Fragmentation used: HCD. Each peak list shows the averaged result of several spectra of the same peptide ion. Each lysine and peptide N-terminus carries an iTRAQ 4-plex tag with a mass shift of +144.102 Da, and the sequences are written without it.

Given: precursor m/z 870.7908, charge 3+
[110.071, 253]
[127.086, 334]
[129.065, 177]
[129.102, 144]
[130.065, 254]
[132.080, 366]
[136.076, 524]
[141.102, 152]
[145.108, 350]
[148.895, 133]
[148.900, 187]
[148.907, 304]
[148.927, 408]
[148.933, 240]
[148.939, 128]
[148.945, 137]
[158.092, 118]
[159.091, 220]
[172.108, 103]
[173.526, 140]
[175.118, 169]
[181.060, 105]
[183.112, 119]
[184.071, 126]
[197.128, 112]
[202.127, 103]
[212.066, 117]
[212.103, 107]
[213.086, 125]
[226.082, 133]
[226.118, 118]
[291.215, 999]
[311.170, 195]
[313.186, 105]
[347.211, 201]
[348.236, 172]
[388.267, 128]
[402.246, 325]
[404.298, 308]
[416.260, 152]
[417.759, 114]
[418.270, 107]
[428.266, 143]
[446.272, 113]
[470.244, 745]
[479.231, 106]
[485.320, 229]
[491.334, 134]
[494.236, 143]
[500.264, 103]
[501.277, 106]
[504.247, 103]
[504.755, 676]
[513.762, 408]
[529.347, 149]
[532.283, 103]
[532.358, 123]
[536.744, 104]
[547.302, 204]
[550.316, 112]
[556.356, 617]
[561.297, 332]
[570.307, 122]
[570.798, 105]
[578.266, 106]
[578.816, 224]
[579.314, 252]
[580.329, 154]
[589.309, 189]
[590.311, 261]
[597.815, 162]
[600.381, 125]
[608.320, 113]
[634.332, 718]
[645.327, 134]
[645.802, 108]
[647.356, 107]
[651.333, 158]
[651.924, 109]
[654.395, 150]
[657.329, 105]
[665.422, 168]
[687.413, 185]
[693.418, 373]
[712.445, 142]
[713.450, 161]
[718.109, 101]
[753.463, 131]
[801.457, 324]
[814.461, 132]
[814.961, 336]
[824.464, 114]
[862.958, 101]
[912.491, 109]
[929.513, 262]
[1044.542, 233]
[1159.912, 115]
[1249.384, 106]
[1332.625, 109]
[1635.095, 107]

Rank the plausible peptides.
ILNAHMDSLQWIDQNSALLQR, 99%

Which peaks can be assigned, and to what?
110.071 = immonium H, 145.108 = cleaved tag, 158.092 = y1-NH3, 159.091 = immonium W, 175.118 = y1, 347.211 = b5++, 416.260 = y3, 470.244 = b7++, 485.320 = b3, 504.755 = b8-H2O++, 513.762 = b8++, 529.347 = y4, 556.356 = b4, 561.297 = b9-H2O++, 570.307 = b9++, 570.798 = y10-NH3++, 579.314 = y10++, 600.381 = y5, 634.332 = b10++, 665.422 = a5, 687.413 = y6, 693.418 = b5, 801.457 = y7, 824.464 = b6, 912.491 = y8-NH3, 929.513 = y8, 1044.542 = y9